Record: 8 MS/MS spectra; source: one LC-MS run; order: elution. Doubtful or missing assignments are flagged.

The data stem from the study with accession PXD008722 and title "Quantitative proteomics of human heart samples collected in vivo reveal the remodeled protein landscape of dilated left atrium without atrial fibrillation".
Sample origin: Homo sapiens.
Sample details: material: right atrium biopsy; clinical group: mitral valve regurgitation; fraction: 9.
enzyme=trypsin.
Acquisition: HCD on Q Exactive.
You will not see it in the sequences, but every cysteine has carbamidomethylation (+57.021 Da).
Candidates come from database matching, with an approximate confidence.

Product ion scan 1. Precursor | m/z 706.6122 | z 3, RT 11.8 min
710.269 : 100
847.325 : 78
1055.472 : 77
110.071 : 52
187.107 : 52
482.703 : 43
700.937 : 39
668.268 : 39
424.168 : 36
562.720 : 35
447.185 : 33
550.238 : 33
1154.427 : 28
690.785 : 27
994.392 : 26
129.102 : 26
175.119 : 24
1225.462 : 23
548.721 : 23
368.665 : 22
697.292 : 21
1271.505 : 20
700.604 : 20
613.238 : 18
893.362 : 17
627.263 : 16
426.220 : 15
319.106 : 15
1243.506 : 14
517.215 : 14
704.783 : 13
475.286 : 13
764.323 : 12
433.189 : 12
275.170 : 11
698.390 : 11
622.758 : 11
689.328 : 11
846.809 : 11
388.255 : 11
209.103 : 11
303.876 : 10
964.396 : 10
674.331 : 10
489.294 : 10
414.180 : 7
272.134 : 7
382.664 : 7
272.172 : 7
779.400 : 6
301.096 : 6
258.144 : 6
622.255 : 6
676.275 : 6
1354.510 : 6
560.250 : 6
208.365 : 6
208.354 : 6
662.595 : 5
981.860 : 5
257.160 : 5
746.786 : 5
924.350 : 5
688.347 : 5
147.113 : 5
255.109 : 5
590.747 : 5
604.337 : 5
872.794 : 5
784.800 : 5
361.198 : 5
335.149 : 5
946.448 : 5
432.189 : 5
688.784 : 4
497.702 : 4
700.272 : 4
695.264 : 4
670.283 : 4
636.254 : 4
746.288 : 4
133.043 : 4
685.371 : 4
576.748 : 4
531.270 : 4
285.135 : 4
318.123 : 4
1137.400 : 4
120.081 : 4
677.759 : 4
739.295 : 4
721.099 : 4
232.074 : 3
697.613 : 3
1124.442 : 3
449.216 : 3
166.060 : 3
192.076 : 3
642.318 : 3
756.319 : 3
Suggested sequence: DRHW[+31.9898]HEACFHCSQCR (highly likely, 90%)
Calculated mass: 2116.8163 Da | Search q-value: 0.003
Identified fragments: y5 710.27, y6 847.33, imm H 110.07, b7 2+ 482.70, parent-NH3 3+ 700.94, y14 3+ 668.27, y6 2+ 424.17, b8 2+ 562.72, b6 2+ 447.19, y4 550.24, y8 1154.43, y7 994.39, y1 175.12, y9 1225.46, b9 1271.51, parent-H2O 3+ 700.60, y9 2+ 613.24, b6 893.36, b4 627.26, a9 1243.51, b10 2+ 704.78, b5 764.32, y12-NH3 2+ 846.81, b7 964.40, b2 272.13, b5 2+ 382.66, y10 1354.51, y11 2+ M+1 746.79, b2-NH3 255.11, b11 2+ 784.80, y2 335.15, y7 2+ 497.70, b9 2+ 636.25, y11 2+ 746.29, imm C(cam) 133.04, int FH 285.14, y2-NH3 318.12, y8-NH3 1137.40, imm F 120.08, y10 2+ 677.76, int AC 232.07, b8 1124.44

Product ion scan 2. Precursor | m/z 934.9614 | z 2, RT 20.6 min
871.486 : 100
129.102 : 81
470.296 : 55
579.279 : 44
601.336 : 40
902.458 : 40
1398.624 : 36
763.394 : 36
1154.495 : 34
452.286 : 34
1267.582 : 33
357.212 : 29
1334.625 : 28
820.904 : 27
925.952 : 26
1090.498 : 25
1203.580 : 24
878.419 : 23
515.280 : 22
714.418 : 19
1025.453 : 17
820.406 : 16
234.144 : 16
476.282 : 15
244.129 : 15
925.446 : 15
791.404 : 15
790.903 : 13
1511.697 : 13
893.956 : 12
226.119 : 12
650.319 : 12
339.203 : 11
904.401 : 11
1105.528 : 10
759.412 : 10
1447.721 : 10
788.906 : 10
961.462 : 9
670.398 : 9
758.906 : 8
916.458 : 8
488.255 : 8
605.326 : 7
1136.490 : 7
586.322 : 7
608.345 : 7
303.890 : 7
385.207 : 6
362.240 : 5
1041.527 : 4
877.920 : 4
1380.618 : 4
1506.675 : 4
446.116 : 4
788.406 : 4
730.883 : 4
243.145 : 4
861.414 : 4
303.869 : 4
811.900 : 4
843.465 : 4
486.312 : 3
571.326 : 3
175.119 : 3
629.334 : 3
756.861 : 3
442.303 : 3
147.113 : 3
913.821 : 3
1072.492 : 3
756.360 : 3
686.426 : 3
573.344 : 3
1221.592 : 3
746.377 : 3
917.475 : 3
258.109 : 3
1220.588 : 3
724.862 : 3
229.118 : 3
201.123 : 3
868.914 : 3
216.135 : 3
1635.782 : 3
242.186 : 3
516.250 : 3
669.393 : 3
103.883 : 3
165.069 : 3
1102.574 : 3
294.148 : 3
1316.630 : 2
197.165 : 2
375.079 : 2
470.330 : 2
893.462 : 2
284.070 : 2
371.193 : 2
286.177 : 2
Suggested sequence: IDKLMIEM[+15.9949]DGTENKSK as its M+1 isotope (almost certain, 99%)
Calculated mass: 1866.9067 Da | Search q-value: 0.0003
Identified fragments: y1-H2O 129.10, b4 470.30, b5 601.34, parent-CH4SO 2+ 902.46, y12 1398.62, y7 763.39, y10 1154.50, b4-H2O 452.29, y11 1267.58, b3 357.21, y12-CH4SO 1334.63, y14 2+ M+1 820.90, parent-NH3 2+ 925.95, y10-CH4SO 1090.50, y11-CH4SO 1203.58, y8 878.42, b6 714.42, y9 1025.45, y14 2+ 820.41, y2 234.14, y4 476.28, int DK 244.13, parent-H2O 2+ 925.45, y13 1511.70, b3-H2O 339.20, b9 1105.53, y14-CH4SO 2+ M+1 788.91, y9-CH4SO 961.46, int DKLM 488.26, y5 605.33, y10-H2O 1136.49, y3 362.24, b9-CH4SO 1041.53, y15 2+ 877.92, y12-H2O 1380.62, b13 1506.68, y14-CH4SO 2+ 788.41, int NK 243.15, b15 2+ 861.41, y14-NH3 2+ 811.90, b7 843.47, int KLMI 486.31, y13 2+ M+1 756.86, a4 442.30, y1 147.11, y13 2+ 756.36, a6 686.43, a5 573.34, y7-NH3 746.38, b2 229.12, a2 201.12, y15-H2O 2+ 868.91, y2-H2O 216.14, int KL 242.19

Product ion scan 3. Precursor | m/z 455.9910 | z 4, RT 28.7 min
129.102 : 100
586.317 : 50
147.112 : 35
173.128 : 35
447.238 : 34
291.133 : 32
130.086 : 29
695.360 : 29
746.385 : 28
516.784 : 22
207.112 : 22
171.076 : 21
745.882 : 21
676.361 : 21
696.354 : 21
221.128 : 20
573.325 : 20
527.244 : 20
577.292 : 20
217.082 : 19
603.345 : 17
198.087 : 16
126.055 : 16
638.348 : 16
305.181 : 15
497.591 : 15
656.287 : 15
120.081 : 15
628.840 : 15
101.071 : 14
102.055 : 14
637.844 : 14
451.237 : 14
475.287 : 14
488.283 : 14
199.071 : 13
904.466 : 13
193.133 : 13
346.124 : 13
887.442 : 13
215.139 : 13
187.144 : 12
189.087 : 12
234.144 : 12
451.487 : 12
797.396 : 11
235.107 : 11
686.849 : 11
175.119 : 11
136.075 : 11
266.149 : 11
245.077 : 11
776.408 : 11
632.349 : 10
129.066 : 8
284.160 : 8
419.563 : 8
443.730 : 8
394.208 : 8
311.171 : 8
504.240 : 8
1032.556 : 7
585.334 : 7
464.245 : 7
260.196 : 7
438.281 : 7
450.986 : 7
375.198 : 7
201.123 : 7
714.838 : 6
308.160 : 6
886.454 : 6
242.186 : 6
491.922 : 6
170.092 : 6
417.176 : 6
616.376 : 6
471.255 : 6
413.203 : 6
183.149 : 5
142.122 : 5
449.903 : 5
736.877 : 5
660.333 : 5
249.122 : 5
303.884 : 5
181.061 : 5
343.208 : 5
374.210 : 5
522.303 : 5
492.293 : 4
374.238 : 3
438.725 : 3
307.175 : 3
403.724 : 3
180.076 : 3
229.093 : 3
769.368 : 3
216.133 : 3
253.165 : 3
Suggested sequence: QSITDELKQCKNNLK as its M+2 isotope (almost certain, 99%)
Calculated mass: 1817.9305 Da | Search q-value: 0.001
Identified fragments: y1-H2O 129.10, y1 147.11, y1-NH3 130.09, y11 2+ 695.36, y12 2+ M+1 746.39, y8 2+ 516.78, y12 2+ 745.88, y9 2+ 573.33, b5-H2O 527.24, b2-H2O 198.09, y10 2+ M+1 638.35, y12 3+ 497.59, b6-H2O 656.29, y10-H2O 2+ 628.84, a1 101.07, imm E 102.06, y10 2+ 637.84, parent-NH3 4+ 451.24, y4 488.28, b2-NH3 199.07, y7 904.47, int TDE 346.12, y7-NH3 887.44, parent-NH3 4+ M+1 451.49, y11-NH3 2+ 686.85, y6 776.41, b3-H2O 311.17, y8 1032.56, y2 260.20, parent-H2O 4+ 450.99, b12-NH3 2+ 714.84, y2-H2O 242.19, y5 616.38, y4-NH3 471.26, b4-NH3 413.20, y12-H2O 2+ 736.88, y3 374.24, b7-H2O 769.37

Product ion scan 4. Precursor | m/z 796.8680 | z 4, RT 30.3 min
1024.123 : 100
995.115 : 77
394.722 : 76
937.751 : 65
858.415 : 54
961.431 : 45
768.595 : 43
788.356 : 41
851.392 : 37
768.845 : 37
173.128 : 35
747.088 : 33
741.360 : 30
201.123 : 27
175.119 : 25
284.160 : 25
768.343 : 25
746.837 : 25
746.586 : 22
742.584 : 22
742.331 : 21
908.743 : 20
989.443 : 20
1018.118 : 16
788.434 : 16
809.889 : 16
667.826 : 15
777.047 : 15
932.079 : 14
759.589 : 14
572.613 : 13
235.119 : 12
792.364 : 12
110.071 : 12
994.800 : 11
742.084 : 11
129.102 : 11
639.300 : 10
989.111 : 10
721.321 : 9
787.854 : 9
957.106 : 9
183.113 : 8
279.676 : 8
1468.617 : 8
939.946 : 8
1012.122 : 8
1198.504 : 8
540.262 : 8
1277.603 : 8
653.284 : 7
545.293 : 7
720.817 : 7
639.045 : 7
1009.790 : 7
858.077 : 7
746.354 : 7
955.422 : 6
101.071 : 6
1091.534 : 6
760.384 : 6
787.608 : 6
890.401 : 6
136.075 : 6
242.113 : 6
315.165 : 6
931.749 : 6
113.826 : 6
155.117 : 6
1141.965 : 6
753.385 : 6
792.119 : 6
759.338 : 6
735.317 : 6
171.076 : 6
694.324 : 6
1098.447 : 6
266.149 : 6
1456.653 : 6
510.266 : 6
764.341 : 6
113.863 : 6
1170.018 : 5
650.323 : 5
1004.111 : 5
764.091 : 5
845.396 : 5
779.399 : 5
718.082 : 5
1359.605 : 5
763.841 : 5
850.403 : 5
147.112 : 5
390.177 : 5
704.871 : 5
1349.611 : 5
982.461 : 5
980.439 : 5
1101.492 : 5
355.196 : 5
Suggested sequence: ISTASGDGRHYCYPHFTCAVDTENIRR as its M+1 isotope (almost certain, 99%)
Calculated mass: 3182.4410 Da | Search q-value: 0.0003
Identified fragments: y26 3+ 1024.12, y25 3+ 995.12, y6 2+ 394.72, y23 3+ 937.75, y14 2+ 858.42, y24 3+ 961.43, y26 4+ M+1 768.60, y20 3+ 851.39, y26 4+ M+2 768.85, a2 173.13, y25 4+ M+2 747.09, y12 2+ 741.36, b2 201.12, y1 175.12, b3-H2O 284.16, y26 4+ 768.34, y25 4+ M+1 746.84, y25 4+ 746.59, y22 3+ 908.74, y6 788.43, y13 2+ 809.89, y11 2+ 667.83, y14 3+ 572.61, int PH 235.12, parent-NH3 4+ 792.36, imm H 110.07, y24 4+ 721.32, b2-H2O 183.11, y4 2+ 279.68, b13 1468.62, y15 2+ 939.95, b21 2+ 1198.50, y13 3+ 540.26, b12 2+ 653.28, imm Y 136.08, parent-H2O 4+ 792.12, y18 2+ 1170.02, b10 982.46, y17 2+ 1101.49, b4-H2O 355.20

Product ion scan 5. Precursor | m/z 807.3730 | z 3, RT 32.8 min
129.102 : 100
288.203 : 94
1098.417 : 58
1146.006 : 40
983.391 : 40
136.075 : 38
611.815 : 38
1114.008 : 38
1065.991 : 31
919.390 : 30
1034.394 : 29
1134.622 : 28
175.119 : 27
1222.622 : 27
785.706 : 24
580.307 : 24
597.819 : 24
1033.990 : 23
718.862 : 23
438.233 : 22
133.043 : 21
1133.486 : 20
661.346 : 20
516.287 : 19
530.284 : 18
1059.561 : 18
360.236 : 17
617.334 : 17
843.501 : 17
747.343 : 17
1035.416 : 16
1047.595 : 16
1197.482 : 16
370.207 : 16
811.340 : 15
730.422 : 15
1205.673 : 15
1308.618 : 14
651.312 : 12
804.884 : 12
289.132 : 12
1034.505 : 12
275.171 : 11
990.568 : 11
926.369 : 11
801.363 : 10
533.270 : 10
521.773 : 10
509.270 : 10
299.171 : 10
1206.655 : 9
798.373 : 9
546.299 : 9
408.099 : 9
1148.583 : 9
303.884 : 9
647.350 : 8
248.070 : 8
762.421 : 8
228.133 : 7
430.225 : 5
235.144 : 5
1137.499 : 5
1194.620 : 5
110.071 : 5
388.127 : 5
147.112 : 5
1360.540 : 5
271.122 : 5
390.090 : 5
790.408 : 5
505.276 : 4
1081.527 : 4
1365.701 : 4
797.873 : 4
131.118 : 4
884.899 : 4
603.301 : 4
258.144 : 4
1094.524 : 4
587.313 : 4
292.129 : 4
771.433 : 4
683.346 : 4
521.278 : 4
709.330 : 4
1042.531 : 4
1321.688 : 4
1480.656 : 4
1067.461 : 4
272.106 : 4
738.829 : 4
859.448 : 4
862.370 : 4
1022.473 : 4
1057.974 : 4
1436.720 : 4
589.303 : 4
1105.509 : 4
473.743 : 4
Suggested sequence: KCSVIRDSLYVDGDCTM[+15.9949]DIR as its M+1 isotope (almost certain, 99%)
Calculated mass: 2418.0978 Da | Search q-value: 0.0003
Identified fragments: y2 288.20, y9 1098.42, y19 2+ 1146.01, y8 983.39, imm Y 136.08, b10 2+ 611.82, y19-CH4SO 2+ 1114.01, y18 2+ 1065.99, y8-CH4SO 919.39, y1 175.12, b10 1222.62, parent-CH4SO 3+ 785.71, y18-CH4SO 2+ 1033.99, b12 2+ 718.86, imm C(cam) 133.04, y10-CH4SO 1133.49, b11 2+ 661.35, b9 2+ 530.28, b9 1059.56, y6-CH4SO 747.34, y10 1197.48, y6 811.34, y5 651.31, b14 2+ 804.88, b2 289.13, y7 926.37, parent-NH3 3+ 801.36, b9-NH3 2+ 521.77, int CS 248.07, b7 2+ 430.23, y19-NH3 2+ 1137.50, a10 1194.62, y11 1360.54, b2-H2O 271.12, b15 2+ 884.90, b10-NH3 2+ 603.30, y5-CH4SO 587.31, b9-H2O 2+ 521.28, b9-NH3 1042.53, b11 1321.69, b2-NH3 272.11, b7 859.45, y7-CH4SO 862.37, y17 2+ 1022.47, b12 1436.72, b8 2+ 473.74

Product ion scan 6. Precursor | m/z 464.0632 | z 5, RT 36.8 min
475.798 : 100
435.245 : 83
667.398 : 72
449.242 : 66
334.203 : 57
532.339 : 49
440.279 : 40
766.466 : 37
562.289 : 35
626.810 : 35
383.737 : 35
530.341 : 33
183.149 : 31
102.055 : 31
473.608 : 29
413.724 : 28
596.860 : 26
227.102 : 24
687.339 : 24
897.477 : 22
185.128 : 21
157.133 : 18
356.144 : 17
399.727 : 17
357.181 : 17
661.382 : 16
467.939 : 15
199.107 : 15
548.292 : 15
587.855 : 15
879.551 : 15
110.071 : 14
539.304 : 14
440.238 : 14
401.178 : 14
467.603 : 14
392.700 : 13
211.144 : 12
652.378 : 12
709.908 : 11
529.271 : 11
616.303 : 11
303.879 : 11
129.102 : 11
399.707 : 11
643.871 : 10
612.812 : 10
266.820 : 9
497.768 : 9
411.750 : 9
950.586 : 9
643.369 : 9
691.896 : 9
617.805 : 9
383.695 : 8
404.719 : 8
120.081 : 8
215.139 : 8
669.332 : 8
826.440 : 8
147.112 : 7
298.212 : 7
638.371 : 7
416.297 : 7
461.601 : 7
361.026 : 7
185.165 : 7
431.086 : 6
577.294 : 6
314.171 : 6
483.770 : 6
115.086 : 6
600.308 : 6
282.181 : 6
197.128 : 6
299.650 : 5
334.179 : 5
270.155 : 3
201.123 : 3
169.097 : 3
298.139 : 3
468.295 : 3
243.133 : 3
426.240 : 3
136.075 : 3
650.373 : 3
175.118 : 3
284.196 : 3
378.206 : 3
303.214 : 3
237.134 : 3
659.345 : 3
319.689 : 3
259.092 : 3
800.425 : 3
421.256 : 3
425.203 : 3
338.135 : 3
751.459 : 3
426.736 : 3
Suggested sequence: unassigned

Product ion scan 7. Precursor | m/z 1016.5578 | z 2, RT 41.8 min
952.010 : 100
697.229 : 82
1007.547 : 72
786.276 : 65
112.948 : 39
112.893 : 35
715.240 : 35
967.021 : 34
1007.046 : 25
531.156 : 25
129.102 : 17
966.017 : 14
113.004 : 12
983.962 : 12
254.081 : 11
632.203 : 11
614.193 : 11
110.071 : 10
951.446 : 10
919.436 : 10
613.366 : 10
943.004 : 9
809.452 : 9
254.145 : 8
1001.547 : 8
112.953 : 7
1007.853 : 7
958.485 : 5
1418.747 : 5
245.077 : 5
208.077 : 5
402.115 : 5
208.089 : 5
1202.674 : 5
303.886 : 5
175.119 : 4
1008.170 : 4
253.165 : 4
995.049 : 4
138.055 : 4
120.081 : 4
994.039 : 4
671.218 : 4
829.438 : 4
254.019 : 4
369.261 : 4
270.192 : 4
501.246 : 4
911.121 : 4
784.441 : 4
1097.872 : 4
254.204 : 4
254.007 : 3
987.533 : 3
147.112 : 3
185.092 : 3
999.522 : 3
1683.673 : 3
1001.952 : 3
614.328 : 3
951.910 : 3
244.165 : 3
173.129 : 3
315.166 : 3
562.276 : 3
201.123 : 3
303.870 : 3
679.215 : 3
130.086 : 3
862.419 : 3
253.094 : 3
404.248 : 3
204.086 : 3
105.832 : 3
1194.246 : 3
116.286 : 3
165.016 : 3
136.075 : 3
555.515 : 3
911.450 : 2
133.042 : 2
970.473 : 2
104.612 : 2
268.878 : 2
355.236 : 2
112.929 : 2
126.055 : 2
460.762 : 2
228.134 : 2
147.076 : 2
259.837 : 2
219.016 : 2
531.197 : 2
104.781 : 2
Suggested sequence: LRITESEEVVSREVSGIK as its M+1 isotope (more likely than not, 70%)
Identified fragments: parent-NH3 2+ 1007.55, parent-H2O 2+ 1007.05, y1-H2O 129.10, b5 613.37, b17 2+ 943.00, b8 958.49, y13 1418.75, y11 1202.67, b2-NH3 253.17, b7 829.44, b2 270.19, y1 147.11, y1-NH3 130.09, y4 404.25

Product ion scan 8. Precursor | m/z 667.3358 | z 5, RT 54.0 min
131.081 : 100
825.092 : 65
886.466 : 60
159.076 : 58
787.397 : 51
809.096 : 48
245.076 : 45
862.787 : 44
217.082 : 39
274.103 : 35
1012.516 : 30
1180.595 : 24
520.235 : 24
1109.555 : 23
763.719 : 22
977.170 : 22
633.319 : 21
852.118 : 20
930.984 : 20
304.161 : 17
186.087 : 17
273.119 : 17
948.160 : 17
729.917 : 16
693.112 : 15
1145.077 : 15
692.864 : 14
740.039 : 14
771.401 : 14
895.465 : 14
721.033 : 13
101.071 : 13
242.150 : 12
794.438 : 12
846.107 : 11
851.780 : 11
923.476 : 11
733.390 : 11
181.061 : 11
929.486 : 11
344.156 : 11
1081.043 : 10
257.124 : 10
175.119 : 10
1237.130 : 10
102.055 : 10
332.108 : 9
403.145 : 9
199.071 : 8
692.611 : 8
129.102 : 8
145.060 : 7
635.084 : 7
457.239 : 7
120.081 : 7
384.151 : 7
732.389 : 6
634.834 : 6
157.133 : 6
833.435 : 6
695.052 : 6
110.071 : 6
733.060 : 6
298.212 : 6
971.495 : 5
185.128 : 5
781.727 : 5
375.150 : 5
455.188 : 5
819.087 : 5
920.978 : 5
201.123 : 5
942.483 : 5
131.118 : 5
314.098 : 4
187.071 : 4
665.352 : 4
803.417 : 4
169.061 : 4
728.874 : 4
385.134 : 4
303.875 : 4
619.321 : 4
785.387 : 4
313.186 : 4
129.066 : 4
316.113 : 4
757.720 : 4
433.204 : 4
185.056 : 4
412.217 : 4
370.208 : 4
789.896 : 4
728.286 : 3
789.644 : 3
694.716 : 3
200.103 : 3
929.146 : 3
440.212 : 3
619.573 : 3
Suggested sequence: SADESGQALLAAGHYASDEVREKLTVLSEER as its M+1 isotope (almost certain, 99%)
Calculated mass: 3330.6328 Da | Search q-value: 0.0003
Identified fragments: a2 131.08, y22 3+ 825.09, y24 3+ 886.47, b2 159.08, y21 3+ 787.40, int DE 245.08, y23 3+ 862.79, int ES 217.08, b3 274.10, y17 2+ 1012.52, y21 2+ 1180.60, y4 520.24, y19 2+ 1109.56, y20 3+ 763.72, y27 3+ 977.17, y5 633.32, y16 2+ 930.98, y2 304.16, int GQ 186.09, int SGQ 273.12, y26 3+ 948.16, y12 2+ 729.92, y20 2+ 1145.08, y19 3+ 740.04, y15 2+ 895.47, y18 3+ 721.03, imm Q 101.07, y13 2+ 794.44, y6 M+1 733.39, y8-NH3 929.49, int SGQA 344.16, y18 2+ 1081.04, int GQA 257.12, y1 175.12, y22 2+ 1237.13, imm E 102.06, int DES 332.11, b4 403.15, int ES-H2O 199.07, int SG 145.06, y6 732.39, int AL-CO 157.13, y7 833.44, imm H 110.07, int ALL 298.21, int AL 185.13, a4 375.15, int TV 201.12, int DES-H2O 314.10, int AD 187.07, b4-H2O 385.13, int QAL 313.19, int AG 129.07, int ADE 316.11, y3 433.20, int GQAL 370.21, b8-H2O 728.29, int QA 200.10, y25 3+ 929.15